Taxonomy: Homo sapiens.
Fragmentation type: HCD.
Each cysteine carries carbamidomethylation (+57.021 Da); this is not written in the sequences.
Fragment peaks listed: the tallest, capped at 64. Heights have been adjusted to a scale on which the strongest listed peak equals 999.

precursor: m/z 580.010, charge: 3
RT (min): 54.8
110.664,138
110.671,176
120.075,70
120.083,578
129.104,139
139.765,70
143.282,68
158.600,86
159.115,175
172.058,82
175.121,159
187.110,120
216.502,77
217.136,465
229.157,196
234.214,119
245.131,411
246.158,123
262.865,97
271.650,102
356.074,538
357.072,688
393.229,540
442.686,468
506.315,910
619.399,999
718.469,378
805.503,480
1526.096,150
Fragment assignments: 175.121 (y1) | 246.158 (y2) | 393.229 (y3) | 506.315 (y4) | 619.399 (y5) | 718.469 (y6) | 805.503 (y7) | 159.115 (internal SV-28) | 187.110 (internal SV) | 217.136 (internal PF-28) | 245.131 (internal PF) | 120.083 (Imm-F)
Shortlist:
1. KGKEVPFFSVLLFAR (secure, 99%)
Formula: C85H132N20O19 | Theoretical neutral mass: 1736.9978 Da | Matched intensity: 62% | Measured neutral mass: 1737.008 Da | Stretches of unproven order: K1-F8